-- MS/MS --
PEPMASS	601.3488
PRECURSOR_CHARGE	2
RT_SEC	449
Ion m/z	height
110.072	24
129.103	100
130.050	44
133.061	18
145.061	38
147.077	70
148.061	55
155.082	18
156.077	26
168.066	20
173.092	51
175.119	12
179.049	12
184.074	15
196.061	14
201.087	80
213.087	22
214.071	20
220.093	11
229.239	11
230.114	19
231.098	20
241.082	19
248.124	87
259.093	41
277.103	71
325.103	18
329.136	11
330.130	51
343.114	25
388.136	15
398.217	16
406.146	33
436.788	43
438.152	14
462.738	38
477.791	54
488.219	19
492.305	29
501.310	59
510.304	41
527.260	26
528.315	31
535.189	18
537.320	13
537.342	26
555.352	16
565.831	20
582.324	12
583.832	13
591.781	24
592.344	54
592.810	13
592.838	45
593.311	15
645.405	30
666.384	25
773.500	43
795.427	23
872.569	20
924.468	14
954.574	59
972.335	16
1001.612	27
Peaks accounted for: y1 = 147.077, y2 = 248.124, y5 = 645.405, y6 = 773.500, y7 = 872.569, y7^2 = 436.788, y8 = 1001.612, y8^2 = 501.310, y9^2 = 565.831, b2 = 201.087, b3 = 330.130, b8 = 954.574, b8^2 = 477.791, b9^2 = 528.315, y1-17 = 130.050, y2-18 = 230.114, y2-17 = 231.098, y8-18^2 = 492.305, a2 = 173.092, precursor-18^2 = 592.344, precursor-17^2 = 592.838, internal EE-18 = 241.082, internal EE = 259.093
Suggested sequence: AEEVKRLKTQ
Confidence: 99%
Modifications: none | Molecular formula: C51H92N16O17 | Share of listed intensity explained: 51% | Backbone bonds with an ion: 7 of 9 | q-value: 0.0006 | From protein: Acyl-CoA-binding protein (Dbi, P31786) | Taxon: Mus musculus | Precursor neutral mass: 1200.683 Da | Residues whose order the peaks leave open: R6-K8

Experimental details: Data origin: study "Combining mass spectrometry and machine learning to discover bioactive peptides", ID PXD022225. Sample source (organism): Mus musculus. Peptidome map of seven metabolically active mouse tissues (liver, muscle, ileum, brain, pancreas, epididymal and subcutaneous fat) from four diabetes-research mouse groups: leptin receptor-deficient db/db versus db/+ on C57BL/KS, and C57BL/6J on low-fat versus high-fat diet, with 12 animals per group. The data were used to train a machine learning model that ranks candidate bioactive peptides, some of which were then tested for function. Was there a digestion step? No, the peptides were measured without protease treatment. How were the ions fragmented? By HCD.